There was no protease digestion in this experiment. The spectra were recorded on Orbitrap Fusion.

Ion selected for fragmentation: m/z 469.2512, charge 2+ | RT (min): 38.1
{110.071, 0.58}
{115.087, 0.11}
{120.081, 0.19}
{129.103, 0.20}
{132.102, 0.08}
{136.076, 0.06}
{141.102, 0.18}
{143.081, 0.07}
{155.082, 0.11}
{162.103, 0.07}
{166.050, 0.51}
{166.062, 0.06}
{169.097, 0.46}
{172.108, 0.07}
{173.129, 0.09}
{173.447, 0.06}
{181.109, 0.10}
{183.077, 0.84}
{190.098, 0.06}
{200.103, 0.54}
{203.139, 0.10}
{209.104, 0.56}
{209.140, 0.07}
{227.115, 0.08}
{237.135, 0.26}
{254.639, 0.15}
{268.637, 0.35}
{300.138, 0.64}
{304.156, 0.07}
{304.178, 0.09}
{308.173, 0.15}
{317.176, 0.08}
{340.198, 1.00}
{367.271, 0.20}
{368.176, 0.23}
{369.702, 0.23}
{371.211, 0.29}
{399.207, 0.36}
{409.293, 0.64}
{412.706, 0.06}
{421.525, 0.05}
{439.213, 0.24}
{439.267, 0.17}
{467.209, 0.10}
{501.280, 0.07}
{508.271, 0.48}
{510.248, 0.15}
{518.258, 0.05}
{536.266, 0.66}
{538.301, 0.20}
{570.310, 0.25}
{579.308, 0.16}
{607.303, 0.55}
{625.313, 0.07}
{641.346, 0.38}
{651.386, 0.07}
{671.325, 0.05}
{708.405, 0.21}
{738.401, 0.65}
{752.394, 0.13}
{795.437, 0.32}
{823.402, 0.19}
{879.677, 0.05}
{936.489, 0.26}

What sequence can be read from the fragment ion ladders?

The neutral mass of the precursor (m/z 469.2512, 2+) is 936.488 Da.

y ions read from the C-terminal end; the starting point is water plus a proton (19.018):
y1 132.102: +113.084 = L/I
y2 203.139: +71.037 = A
y3 340.198: +137.059 = H
y4 439.267: +99.069 = V
y5 570.310: +131.043 = M
y6 641.346: +71.036 = A
y7 738.401: +97.055 = P
Interval from the last y ion to the full peptide (MH+): 199.09 = a gap that fits A + Q (order open)

These singly charged ions give only part of the sequence: [gap 199.09]PAMVHAL. I and L are not distinguished.

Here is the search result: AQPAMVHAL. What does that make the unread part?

199.09: AQ, 199.096 by calculation
Total: 936.485 Da calculated, 936.488 Da from the precursor.

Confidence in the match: secure, 99%
Ion assignments: 132.102 y1, 203.139 y2, 340.198 y3, 439.267 y4, 570.310 y5, 641.346 y6, 738.401 y7, 369.702 y7++, 200.103 b2, 183.077 b2-NH3, 172.108 a2, 300.138 internal-PAM, 308.173 internal-VHA, 368.176 internal-MVH, 399.207 internal-PAMV, 439.213 internal-AMVH, 536.266 internal-PAMVH, 607.303 internal-PAMVHA, 110.071 imm(H)